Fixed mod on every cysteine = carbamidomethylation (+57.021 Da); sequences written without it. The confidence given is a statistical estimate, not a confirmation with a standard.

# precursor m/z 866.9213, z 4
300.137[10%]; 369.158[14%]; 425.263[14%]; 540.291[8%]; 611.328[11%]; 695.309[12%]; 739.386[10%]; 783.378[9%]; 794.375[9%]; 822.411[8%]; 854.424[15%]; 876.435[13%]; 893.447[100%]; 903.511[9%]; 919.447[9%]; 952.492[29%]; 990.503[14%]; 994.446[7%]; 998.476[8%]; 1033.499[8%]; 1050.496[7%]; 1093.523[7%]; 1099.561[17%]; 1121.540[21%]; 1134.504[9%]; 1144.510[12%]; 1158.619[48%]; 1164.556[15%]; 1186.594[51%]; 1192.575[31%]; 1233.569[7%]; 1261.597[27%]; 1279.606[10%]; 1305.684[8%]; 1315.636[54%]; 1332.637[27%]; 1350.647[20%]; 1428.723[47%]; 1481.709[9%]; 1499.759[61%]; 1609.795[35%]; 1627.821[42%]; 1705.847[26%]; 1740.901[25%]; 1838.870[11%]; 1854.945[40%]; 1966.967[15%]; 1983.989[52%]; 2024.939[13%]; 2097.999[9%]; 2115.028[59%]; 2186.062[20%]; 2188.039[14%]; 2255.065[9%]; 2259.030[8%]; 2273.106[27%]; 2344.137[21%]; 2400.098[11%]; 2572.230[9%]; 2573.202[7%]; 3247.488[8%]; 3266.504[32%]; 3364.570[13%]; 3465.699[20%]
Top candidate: VVESVNHGAPMASAMENLQALESFVNQADHLR
Confidence in the match: 0.99
Other contenders: n/a
PTMs: none | Backbone bonds with an ion: 22 of 31 | Measured neutral mass: 3463.656 Da
Peak labels: internal-APM 300.137, y3 425.263, y4 540.291, y5 611.328, y6 739.386, b8 822.411, b9 893.447, y8 952.492, b10 990.503, y9 1099.561, b11 1121.540, y10 1186.594, b12 1192.575, b13-H2O 1261.597, b13 1279.606, y11 1315.636, b14-H2O 1332.637, b14 1350.647, y12 1428.723, y13 1499.759, y14-H2O 1609.795, y14 1627.821, y15 1740.901, y16 1854.945, y17-NH3 1966.967, y17 1983.989, y18-NH3 2097.999, y18 2115.028, y19 2186.062, y20-H2O 2255.065, y20 2273.106, y21 2344.137, y23 2572.230, y30 3266.504

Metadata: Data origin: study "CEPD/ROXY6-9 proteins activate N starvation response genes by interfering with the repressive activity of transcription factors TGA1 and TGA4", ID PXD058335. Sample source (organism): Arabidopsis thaliana. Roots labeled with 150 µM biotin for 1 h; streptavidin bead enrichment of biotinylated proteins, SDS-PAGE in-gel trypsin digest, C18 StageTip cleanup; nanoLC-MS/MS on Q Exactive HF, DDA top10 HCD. Conditions of this sample: strain: Col-0; material: root; treatment: biotin 150 µM, 1 h; extract: streptavidin pull-down of biotinylated proteins. The protease here was trypsin. The instrument was Q Exactive HF. Multiply charged fragments may be listed at their singly charged m/z, since the data were charge-deconvoluted.